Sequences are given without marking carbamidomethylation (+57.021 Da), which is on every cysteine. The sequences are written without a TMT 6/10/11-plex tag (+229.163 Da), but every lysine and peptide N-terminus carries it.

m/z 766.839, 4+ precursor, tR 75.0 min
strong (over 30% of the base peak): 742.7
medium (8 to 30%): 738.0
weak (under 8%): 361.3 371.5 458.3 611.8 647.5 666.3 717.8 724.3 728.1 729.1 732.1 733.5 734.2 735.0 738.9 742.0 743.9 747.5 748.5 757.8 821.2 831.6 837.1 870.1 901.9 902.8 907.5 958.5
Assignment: LDHELS(+79.97)LDRESEAGTGSSEHEDGER (0.40); LDHELSLDRES(+79.97)EAGTGSSEHEDGER (0.35); LDHELSLDRESEAGTGS(+79.97)SEHEDGER (0.05)
Species: Mus musculus
Measured neutral mass: 3063.327 Da
Assignments (best match): 742.7: prec-H3PO4++++, 837.1: y23-H3PO4+++

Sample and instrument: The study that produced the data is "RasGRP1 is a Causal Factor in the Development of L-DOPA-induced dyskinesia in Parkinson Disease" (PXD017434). Sample species: Mus musculus. Experimental condition: material: striatum; treatment: L-DOPA; extract: phosphopeptide enrichment (Fe-NTA). The enzyme used for digestion was trypsin. MS2 spectra: CID, acquired on Orbitrap Fusion. The fragment scans are low resolution (about ±0.5 m/z).